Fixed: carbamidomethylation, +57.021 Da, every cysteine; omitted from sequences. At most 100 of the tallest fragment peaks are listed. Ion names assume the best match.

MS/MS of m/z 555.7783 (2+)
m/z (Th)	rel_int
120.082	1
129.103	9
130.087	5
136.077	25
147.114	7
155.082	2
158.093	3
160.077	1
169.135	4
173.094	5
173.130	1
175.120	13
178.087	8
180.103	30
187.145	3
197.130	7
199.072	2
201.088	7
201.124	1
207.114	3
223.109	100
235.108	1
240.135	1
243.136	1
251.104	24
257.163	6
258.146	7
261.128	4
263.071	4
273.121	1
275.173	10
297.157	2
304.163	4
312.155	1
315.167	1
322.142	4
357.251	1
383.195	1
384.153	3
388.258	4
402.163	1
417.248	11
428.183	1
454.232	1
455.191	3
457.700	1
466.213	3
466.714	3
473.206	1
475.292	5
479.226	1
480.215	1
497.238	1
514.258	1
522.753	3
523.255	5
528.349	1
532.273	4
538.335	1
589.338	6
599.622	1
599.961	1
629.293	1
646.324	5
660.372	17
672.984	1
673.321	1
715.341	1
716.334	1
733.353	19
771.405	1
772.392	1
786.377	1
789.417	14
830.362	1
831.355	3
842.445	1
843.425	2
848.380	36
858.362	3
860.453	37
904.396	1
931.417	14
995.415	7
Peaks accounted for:
147.114: y1 +K
275.173: y2 +Q
388.258: y3 +I
475.292: y4 +S
589.338: y5 +N
660.372: y6 +A
789.417: y7 +E
860.453: y8 +A
251.104: b2 +SY
322.142: b3 +A
129.103: y1-H2O
130.087: y1-NH3
257.163: y2-H2O
258.146: y2-NH3
771.405: y7-H2O
772.392: y7-NH3
842.445: y8-H2O
843.425: y8-NH3
223.109: a2
173.094: int AE-CO
173.130: int SI-CO
201.088: int AE
201.124: int SI
207.114: int YA-CO
235.108: int YA
273.121: int ANS
297.157: int NSI-H2O
315.167: int NSI
402.163: int EANS
136.077: Y immonium
Putative peptide: SYAEANSIQK (very high, 99%)
PTMs: none; Molecular formula: C47H75N13O18; Monoisotopic mass: 1109.5353 Da; Error: +6.1 ppm; Share of listed intensity explained: 56%; Order not shown by the fragments: S1-Y2

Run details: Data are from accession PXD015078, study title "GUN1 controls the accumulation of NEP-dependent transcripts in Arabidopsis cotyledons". The sample derives from Arabidopsis thaliana. Conditions of this sample: strain: Col-0; genotype: wild type; material: seedlings (cotyledons); treatment: lincomycin; time: 6 days after sowing; extract: soluble protein fraction. Enzyme: trypsin. What were the spectra measured on? Q Exactive.